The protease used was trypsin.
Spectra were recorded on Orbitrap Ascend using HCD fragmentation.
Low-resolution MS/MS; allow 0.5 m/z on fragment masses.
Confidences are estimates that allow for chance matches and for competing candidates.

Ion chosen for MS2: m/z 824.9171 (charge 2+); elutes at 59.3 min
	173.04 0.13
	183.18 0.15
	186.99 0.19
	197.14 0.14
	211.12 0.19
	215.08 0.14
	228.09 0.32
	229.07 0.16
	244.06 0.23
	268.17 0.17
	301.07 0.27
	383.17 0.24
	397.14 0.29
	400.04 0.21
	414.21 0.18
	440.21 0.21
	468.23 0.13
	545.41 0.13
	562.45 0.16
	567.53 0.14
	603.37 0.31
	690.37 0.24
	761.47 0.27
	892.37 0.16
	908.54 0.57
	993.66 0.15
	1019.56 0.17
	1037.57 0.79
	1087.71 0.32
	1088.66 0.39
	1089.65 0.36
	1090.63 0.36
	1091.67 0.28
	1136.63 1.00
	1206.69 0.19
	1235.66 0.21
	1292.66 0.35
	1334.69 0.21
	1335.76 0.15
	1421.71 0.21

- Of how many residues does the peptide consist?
  15 amino acid residues.

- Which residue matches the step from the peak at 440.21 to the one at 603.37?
  The spacing comes out at 163.16. That corresponds to tyrosine (Y), residue mass 163.06.

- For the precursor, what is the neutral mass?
  Neutral mass = 2 × (m/z − 1.00728) = 1647.820 Da.

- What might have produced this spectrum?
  {"LNEGVVEFASYGDLK[+8.0142]": "firm"}

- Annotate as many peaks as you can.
  211.12 b(2)-NH3; 228.09 b(2); 268.17 y(2); 383.17 y(3); 397.14 b(4)-NH3; 414.21 b(4); 440.21 y(4); 603.37 y(5); 690.37 y(6); 761.47 y(7); 908.54 y(8); 1019.56 y(9)-H2O; 1037.57 y(9); 1136.63 y(10); 1235.66 y(11); 1292.66 y(12); 1421.71 y(13)

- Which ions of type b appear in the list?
  b2 and b4.